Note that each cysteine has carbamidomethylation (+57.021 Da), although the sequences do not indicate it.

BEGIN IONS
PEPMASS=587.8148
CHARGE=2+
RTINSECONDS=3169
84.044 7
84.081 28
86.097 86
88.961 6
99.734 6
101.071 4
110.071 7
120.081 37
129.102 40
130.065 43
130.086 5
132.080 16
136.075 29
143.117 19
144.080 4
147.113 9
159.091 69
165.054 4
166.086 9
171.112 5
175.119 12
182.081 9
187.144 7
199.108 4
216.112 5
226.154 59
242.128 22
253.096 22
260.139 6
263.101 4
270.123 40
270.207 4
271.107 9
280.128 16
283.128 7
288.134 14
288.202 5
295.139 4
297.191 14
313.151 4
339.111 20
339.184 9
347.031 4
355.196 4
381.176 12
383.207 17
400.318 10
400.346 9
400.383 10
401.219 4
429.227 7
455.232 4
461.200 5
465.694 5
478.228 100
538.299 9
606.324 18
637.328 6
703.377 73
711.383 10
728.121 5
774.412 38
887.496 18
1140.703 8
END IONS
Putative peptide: WTIAPKPTNF, 0.99
PTMs: none; Precursor error: -2.7 ppm; Intensity explained: 63%; Backbone bonds with an ion: 8 of 9; From protein: Glycine amidinotransferase (A0A3Q0KNU0); Protein positions: 195-204; Peptide ends: one end was not made by the enzyme
Marked peaks: 166.086 -> y(1), 280.128 -> y(2), 381.176 -> y(3), 478.228 -> y(4), 606.324 -> y(5), 703.377 -> y(6), 774.412 -> y(7), 887.496 -> y(8), 288.134 -> b(2), 401.219 -> b(3), 263.101 -> y(2)-17, 461.200 -> y(4)-17, 270.123 -> b(2)-18, 383.207 -> b(3)-18, 260.139 -> a(2), 171.112 -> internal PT-28, 199.108 -> internal PT, 226.154 -> internal PK, 295.139 -> internal PTN-18, 297.191 -> internal APK, 313.151 -> internal PTN, 538.299 -> internal PKPTN, 84.081 -> immonium K-17, 86.097 -> immonium L/I, 120.081 -> immonium F, 159.091 -> immonium W

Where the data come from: Sample source (organism): Schistosoma mansoni. The sample: material: esophageal fragment of adult worm; time: adult, 45 days after mouse infection. Enzymatic digestion was performed using trypsin. Data acquired on Q Exactive HF.